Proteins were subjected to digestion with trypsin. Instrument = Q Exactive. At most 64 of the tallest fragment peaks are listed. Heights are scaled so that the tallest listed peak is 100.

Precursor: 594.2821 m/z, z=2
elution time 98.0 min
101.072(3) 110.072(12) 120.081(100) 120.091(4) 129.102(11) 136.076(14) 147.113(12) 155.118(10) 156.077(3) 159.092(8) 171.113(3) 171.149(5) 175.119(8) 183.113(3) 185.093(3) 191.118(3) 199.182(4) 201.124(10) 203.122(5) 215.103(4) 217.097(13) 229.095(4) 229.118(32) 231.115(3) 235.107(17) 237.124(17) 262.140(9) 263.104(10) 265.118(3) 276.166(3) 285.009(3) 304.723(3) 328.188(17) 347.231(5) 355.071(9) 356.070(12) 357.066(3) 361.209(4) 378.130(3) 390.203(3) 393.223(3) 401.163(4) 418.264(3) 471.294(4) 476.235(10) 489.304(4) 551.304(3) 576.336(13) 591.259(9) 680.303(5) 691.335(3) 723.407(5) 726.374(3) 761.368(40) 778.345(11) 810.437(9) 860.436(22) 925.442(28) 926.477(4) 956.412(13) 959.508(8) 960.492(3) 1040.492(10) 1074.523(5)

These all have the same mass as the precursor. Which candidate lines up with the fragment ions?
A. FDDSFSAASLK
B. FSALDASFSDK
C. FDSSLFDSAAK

Option A: FDDSFSAASLK.

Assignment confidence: almost certain, 99%
Fragment annotation:
- Imm-F, 120.081
- a2, 235.107
- y6, 576.336
- y1, 147.113
- y1-H2O, 129.102
- b2, 263.104
- y10, 1040.492
- y8, 810.437
- y7, 723.407
- y3, 347.231
- y5-H2O, 471.294
- y5, 489.304
- y4, 418.264
- b3, 378.130
Probably mixed in: IDVVGIDDVDK/2 at m/z 594.31, with b2 229.118, y2 262.140, b3 328.188, y3 361.209, y4 476.235, y5 591.259, y7 761.368, y8 860.436, y9 959.508